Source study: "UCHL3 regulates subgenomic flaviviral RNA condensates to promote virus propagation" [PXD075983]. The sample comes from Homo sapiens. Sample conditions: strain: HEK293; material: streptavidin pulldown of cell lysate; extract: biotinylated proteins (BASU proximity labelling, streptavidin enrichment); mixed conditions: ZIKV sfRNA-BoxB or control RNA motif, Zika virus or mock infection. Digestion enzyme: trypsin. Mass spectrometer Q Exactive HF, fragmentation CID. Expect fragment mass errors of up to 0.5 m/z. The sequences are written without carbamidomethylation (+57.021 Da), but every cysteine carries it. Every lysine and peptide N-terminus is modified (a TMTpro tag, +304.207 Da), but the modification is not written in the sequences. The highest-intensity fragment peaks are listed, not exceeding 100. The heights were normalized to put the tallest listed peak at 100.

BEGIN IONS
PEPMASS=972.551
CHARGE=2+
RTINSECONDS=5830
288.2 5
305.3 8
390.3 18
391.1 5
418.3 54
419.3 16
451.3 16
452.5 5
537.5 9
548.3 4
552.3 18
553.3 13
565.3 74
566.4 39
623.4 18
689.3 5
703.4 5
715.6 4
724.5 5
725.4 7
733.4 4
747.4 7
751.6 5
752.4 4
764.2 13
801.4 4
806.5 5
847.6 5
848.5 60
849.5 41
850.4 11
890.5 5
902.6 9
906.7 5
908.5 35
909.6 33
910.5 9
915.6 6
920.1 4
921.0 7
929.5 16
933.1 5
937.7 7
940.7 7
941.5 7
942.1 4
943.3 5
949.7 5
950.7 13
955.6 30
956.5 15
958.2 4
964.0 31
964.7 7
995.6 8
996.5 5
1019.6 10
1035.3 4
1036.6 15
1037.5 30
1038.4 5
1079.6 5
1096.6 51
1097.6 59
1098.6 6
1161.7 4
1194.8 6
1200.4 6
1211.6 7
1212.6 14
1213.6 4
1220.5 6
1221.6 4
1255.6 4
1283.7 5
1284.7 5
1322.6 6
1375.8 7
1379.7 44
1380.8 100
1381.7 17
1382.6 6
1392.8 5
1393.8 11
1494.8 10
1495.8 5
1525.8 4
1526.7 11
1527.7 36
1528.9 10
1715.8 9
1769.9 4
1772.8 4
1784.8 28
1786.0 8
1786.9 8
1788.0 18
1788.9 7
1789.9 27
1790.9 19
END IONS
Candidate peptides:
  LFPADTSPSTATK, confident
Chemical formula: C75[13C]14H144N16[15N]4O27
Theoretical neutral mass: 1943.0861 Da
Intensity explained: 41%
Bonds covered: 10 of 12
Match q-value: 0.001
Protein match: Zinc finger CCHC domain-containing protein 8 (ZCCHC8, Q6NZY4)
Taxon: Homo sapiens
Marked peaks:
565.3,b2+
848.5,b5+
418.3,b1+
1096.6,y8+
1379.7,y11+
849.5,b5+ iso1
908.5,y6+
964.0,precursor-H2O++
623.4,y3+
552.3,y2+
390.3,a1+
419.3,b1+ iso1
451.3,y1+
1036.6,b7+
764.2,y12++
1526.7,y12+
537.5,a2+
995.6,y7+
1211.6,y9+
1220.5,b9+
996.5,y7+ iso1
890.5,y6-H2O+
724.5,y4+
1079.6,y8-NH3+
452.5,y1+ iso1
1392.8,b11+
733.4,b4+
715.6,b4-H2O+
1221.6,b9+ iso1